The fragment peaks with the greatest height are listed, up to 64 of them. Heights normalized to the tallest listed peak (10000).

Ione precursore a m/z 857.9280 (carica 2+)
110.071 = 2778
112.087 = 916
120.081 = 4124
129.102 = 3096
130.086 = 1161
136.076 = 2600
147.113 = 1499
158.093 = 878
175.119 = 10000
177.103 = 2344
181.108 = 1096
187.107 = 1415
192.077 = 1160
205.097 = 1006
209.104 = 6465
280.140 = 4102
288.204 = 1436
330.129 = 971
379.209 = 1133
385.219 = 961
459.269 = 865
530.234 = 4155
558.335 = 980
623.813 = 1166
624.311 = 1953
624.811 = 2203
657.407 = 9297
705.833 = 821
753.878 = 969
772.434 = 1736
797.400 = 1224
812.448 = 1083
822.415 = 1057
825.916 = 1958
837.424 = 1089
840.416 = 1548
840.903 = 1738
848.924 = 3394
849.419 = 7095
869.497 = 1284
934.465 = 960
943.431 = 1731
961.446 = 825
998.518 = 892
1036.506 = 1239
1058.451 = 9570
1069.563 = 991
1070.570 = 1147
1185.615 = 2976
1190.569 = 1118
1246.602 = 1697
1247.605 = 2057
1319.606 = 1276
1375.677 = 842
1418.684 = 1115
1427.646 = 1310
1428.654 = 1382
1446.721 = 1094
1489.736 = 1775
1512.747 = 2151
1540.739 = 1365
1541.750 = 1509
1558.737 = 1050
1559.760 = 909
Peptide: AHAVEGQVEDVVGNLR plus a sodium ion in place of a proton (+21.982 Da), site not determined
Assignment confidence: strong
Lower-ranked matches: none found
Protein: Laminin subunit beta-3 (LAMB3, Q13751) | Location: 973-988
Explained peaks: 175.119 is y1; 288.204 is y2; 459.269 is y4; 558.335 is y5; 657.407 is y6; 772.434 is y7; 1185.615 is y11; 753.878 is y14++; 822.415 is y15++; 209.104 is b2; 280.140 is b3; 379.209 is b4; 530.234 is b5; 943.431 is b9; 1058.451 is b10; 1427.646 is b14; 1540.739 is b15; 158.093 is y1-NH3; 385.219 is y3-NH3; 1319.606 is y12-NH3; 1418.684 is y13-NH3; 1489.736 is y14-NH3; 181.108 is a2; 1512.747 is a15; 848.924 is precursor-H2O++; 849.419 is precursor-NH3++; 110.071 is imm H; 112.087 is imm R-NH3; 1428.654 is b14 13C; 1541.750 is b15 13C

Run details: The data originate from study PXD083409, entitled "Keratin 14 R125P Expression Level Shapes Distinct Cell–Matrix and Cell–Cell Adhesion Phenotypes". Material from Homo sapiens was analysed. Recorded for this sample: material: integrin adhesion complexes from keratinocytes; time: 72 h culture; extract: DTBP-crosslinked integrin adhesion complex isolation, in-gel trypsin digestion. The proteins had been digested by trypsin. For these measurements the instrument was Q Exactive HF.